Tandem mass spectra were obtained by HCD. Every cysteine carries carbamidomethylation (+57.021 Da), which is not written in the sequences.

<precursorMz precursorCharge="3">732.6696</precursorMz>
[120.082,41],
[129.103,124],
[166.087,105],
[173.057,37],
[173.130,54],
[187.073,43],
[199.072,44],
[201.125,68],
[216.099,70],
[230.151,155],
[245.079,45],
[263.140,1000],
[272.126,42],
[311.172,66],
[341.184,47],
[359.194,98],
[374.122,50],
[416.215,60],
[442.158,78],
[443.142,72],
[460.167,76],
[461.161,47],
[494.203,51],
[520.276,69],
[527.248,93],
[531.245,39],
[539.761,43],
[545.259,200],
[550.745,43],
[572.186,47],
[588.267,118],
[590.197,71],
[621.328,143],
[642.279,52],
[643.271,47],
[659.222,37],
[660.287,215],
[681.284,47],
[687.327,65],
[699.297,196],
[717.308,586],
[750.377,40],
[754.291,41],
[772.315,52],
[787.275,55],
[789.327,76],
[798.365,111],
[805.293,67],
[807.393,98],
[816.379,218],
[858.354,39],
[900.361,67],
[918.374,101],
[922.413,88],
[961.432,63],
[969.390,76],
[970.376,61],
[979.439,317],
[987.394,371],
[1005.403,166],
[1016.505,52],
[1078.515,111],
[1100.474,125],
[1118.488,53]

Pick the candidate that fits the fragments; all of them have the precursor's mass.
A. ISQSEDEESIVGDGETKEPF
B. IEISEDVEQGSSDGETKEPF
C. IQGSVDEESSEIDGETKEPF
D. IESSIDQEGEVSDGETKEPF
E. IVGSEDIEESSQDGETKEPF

Select A (ISQSEDEESIVGDGETKEPF). Ion matches (b and y): 19 for A, 9 for B, 8 for C, 8 for D and 9 for E.

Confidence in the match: confident
Ion assignments: y2 at 263.140; b9-H2O at 987.394; y9 at 979.439; b6 at 660.287; b5 at 545.259; b9 at 1005.403; internal-TK at 230.151; y5 at 621.328; b10-H2O at 1100.474; y10 at 1078.515; y1 at 166.087; b8 at 918.374; internal-ETK at 359.194; y7 at 807.393; b5-H2O at 527.248; y8 at 922.413; b7 at 789.327; internal-QSED at 460.167; internal-SQ at 216.099; y4 at 520.276; b2 at 201.125; b8-H2O at 900.361; y5++ at 311.172; y9-H2O at 961.432; b4 at 416.215; a2 at 173.130; b10 at 1118.488; b6-H2O at 642.279; internal-EDE at 374.122; internal-ETK-H2O at 341.184; internal-ED at 245.079; internal-GE at 187.073; y10++ at 539.761; internal-VGD at 272.126; immonium F at 120.082; y6 at 750.377; y10-NH3++ at 531.245; internal-GD at 173.057